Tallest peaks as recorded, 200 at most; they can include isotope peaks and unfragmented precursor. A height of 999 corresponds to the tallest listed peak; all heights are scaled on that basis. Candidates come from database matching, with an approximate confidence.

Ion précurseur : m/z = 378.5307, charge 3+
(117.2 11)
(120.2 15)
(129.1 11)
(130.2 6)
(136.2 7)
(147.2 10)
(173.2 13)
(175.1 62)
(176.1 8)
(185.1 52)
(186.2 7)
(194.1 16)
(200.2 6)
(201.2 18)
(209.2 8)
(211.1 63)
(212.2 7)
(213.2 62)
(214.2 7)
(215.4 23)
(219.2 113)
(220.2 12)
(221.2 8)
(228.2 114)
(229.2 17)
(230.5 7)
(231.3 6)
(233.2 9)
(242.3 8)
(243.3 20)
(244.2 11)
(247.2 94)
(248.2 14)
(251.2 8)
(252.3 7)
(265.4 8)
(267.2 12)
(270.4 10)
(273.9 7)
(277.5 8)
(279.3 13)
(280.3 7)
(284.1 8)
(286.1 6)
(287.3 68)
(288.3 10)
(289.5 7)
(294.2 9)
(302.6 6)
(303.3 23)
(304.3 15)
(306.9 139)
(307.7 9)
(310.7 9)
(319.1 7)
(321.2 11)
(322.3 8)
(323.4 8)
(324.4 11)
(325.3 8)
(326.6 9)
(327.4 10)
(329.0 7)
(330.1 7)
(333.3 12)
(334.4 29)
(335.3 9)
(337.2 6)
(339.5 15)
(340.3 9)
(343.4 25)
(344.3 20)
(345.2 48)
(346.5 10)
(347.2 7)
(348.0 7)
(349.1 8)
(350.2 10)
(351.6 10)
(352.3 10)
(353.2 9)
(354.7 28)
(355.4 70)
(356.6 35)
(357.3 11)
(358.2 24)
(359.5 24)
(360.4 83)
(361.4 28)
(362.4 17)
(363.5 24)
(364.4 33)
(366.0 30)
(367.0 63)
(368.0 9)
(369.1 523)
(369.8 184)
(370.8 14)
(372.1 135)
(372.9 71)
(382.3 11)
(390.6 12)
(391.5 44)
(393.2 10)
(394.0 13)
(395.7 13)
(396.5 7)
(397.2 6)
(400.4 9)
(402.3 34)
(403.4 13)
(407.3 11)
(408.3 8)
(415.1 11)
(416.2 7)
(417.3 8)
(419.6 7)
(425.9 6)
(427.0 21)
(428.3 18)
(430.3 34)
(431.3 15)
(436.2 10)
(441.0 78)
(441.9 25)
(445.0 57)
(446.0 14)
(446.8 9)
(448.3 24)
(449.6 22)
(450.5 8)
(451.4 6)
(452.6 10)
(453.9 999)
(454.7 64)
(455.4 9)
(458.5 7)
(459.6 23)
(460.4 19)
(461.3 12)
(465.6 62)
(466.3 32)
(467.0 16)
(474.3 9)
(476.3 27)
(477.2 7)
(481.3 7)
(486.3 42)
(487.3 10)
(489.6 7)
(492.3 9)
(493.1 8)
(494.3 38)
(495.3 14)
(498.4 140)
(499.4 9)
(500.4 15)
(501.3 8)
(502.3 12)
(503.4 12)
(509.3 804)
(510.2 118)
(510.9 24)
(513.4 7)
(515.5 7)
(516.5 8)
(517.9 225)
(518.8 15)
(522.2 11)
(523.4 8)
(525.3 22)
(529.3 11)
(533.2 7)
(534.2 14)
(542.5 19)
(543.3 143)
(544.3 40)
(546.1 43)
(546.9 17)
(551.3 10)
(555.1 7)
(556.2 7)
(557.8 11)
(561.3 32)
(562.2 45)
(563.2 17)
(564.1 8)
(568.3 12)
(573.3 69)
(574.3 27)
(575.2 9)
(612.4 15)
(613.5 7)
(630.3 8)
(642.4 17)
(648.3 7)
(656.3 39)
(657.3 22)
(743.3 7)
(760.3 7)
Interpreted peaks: 486.3 = y4 | 573.3 = y5 +S | 372.1 = y7²⁺ +GI | 453.9 = y8²⁺ +Y | 517.9 = y9²⁺ +Q | 228.2 = b2 +VQ | 448.3 = b4 +YG | 561.3 = b5 +I | 430.3 = b4-H2O | 543.3 = b5-H2O | 487.3 = y4 13C | 544.3 = b5-H2O 13C | 574.3 = y5 13C
Peptide matches: {"VQYGISMAHK": "99%"}
Mods: none
Monoisotopic mass: 1132.5699 Da
Explained intensity: 27%
Backbone bonds with an ion: 6 of 9

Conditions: Sample origin: Magallana gigas. Recorded for this sample: material: gill mitochondria; extract: phosphoprotein-enriched mitochondrial proteins. Proteolytic enzyme: trypsin. Method used for fragmentation: CID. Fragments were measured at unit resolution, so match them within 0.5 m/z.